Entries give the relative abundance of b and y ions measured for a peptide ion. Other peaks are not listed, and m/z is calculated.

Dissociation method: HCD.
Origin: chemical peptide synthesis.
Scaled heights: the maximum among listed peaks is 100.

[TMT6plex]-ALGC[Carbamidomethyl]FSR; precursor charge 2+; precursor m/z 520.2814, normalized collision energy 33
175.119 81 y_1+
262.151 8 y_2+
301.207 47 b_1+
409.219 7 y_3+
414.291 28 b_2+
471.313 27 b_3+
569.250 4 y_4+
626.271 32 y_5+
631.344 100 b_4+
739.356 40 y_6+
778.412 50 b_5+
865.444 35 b_6+

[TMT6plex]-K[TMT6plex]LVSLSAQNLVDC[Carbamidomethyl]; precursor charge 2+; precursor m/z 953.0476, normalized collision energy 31
179.048 7 y_1+
294.075 11 y_2+
393.144 4 y_3+
506.228 2 y_4+
543.868 5 b_6++
579.387 6 b_7++
587.428 4 b_1+
620.271 1 y_5+
643.416 26 b_8++
700.437 92 b_9++
748.329 1 y_6+
756.979 100 b_10++
799.581 12 b_3+
806.514 47 b_11++
864.027 45 b_12++
886.613 5 b_4+
999.697 4 b_5+
1086.729 4 b_6+
1157.766 5 b_7+
1285.824 4 b_8+
1399.867 3 b_9+
1512.951 1 b_10+

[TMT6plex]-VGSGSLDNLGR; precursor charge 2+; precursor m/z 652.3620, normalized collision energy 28
175.119 17 y_1+
232.140 5 y_2+
329.239 38 b_1+
345.224 3 y_3+
386.260 6 b_2+
459.267 100 y_4+
473.292 6 b_3+
530.314 5 b_4+
574.294 3 y_5+
617.346 7 b_5+
730.430 6 b_6+
831.432 7 y_8+
845.457 77 b_7+
918.464 5 y_9+
959.500 11 b_8+
975.485 35 y_10+
1072.584 7 b_9+
1129.605 10 b_10+

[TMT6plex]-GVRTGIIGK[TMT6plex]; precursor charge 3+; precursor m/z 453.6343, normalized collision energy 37
271.684 13 b_3++
273.694 5 y_3++
287.192 5 b_1+
350.719 9 b_5++
376.276 34 y_1+
386.260 14 b_2+
407.261 6 b_6++
433.297 100 y_2+
463.803 5 b_7++
492.314 5 b_8++
536.856 4 y_8++
542.361 3 b_3+
546.381 57 y_3+
659.465 5 y_4+
716.487 8 y_5+
813.514 4 b_6+
817.534 8 y_6+
926.598 3 b_7+

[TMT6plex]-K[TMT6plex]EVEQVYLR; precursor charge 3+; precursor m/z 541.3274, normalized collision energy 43
175.119 69 y_1+
288.203 7 y_2+
294.218 7 b_1++
358.739 38 b_2++
408.273 16 b_3++
451.266 8 y_3+
472.794 55 b_4++
536.824 100 b_5++
550.335 6 y_4+
586.358 24 b_6++
667.890 4 b_7++
678.393 12 y_5+
716.471 2 b_2+
724.432 4 b_8++
807.436 8 y_6+
906.504 7 y_7+
944.582 4 b_4+
1035.547 5 y_8+
1072.640 3 b_5+

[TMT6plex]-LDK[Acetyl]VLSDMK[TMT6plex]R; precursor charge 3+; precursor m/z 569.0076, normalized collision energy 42
175.119 52 y_1+
266.692 5 y_2++
314.697 9 b_3++
332.212 100 y_3++
343.254 20 b_1+
389.726 5 y_4++
433.242 6 y_5++
458.281 47 b_2+
489.784 5 y_6++
532.377 3 y_2+
539.318 4 y_7++
624.371 40 y_8++
628.387 70 b_3+
663.417 13 y_3+
681.884 21 y_9++
727.455 43 b_4+
778.444 3 y_4+
840.539 12 b_5+
865.476 12 y_5+
927.571 2 b_6+
978.560 16 y_6+
1042.598 21 b_7+
1077.629 7 y_7+
1173.639 2 b_8+
1362.761 2 y_9+

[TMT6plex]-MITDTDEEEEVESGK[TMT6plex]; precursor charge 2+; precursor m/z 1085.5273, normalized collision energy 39
361.211 100 b_1+
376.276 20 y_1+
433.297 32 y_2+
474.295 42 b_2+
520.329 49 y_3+
575.342 16 b_3+
649.372 28 y_4+
690.369 55 b_4+
748.440 20 y_5+
791.417 6 b_5+
877.483 11 y_6+
906.444 30 b_6+
1006.525 8 y_7+
1035.487 9 b_7+
1135.568 5 y_8+
1164.529 11 b_8+
1264.611 7 y_9+
1293.572 6 b_9+
1379.638 2 y_10+
1422.614 7 b_10+
1480.685 4 y_11+
1521.683 3 b_11+

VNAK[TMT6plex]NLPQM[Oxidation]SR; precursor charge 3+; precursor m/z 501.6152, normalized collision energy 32
175.119 5 y_1+
214.119 13 b_2+
262.151 1 y_2+
285.156 4 b_3+
317.652 14 y_5++
321.710 4 b_4++
378.732 5 b_5++
409.186 2 y_3+
435.274 11 b_6++
537.245 4 y_4+
609.845 7 y_8++
634.298 100 y_5+
642.414 5 b_4+
645.364 13 y_9++
702.385 7 y_10++
747.382 4 y_6+
756.457 7 b_5+
861.425 8 y_7+
869.541 4 b_6+